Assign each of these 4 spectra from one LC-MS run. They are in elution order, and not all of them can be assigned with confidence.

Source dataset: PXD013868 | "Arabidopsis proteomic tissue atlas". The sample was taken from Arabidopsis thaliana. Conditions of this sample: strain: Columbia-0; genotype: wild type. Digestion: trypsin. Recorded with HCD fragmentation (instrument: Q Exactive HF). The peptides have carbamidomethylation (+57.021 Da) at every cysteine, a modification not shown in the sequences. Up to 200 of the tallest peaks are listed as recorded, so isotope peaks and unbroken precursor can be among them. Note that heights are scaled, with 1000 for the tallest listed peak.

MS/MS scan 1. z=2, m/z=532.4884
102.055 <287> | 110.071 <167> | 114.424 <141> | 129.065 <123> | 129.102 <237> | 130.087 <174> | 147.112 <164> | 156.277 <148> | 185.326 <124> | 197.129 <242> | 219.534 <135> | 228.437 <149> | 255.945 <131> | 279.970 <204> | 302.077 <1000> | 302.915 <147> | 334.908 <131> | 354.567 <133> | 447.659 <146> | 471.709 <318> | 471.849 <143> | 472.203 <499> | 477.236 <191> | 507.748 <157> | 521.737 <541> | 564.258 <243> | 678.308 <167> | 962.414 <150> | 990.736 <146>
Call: unidentified

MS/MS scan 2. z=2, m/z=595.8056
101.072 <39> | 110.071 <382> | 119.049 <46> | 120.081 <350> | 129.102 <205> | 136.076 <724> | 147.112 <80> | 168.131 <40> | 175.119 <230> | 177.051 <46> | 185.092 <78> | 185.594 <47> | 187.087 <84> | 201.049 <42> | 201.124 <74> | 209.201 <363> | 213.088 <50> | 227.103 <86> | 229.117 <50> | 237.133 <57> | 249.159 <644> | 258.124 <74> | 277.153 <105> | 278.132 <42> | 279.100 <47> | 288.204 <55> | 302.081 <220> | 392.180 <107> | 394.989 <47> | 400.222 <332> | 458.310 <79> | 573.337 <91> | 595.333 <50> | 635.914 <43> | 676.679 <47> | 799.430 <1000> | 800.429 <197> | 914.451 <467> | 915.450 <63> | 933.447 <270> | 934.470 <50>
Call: none found

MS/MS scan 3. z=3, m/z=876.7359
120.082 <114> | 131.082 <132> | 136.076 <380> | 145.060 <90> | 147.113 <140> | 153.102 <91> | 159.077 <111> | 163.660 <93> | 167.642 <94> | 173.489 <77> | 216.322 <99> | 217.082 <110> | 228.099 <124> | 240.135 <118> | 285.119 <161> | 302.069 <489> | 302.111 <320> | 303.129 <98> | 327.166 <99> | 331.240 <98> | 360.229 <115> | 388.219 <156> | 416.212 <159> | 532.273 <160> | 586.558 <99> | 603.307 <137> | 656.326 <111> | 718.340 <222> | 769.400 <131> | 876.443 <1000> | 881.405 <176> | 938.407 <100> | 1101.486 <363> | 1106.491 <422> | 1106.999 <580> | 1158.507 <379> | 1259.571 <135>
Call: unknown
A peptide near this m/z would explain some peaks: ASSGLSDGSAAHVDLTGGYYDAGDNVK, 3+, precursor 876.40. Ions: y1 147.11, b2 159.08, b4 303.13, b5 416.21, y5 532.27, y6 603.31, y7 718.34, y8 881.41, y10 1101.49, y11 1158.51

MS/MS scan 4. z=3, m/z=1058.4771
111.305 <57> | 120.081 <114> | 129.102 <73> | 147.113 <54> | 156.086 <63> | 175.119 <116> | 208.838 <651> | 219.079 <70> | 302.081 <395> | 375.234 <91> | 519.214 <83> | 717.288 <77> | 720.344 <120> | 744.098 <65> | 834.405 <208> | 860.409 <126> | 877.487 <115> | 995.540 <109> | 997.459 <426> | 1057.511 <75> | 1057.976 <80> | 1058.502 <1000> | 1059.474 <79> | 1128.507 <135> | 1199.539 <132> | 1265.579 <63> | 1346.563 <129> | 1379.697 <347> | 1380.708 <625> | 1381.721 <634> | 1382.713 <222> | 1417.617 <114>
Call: none found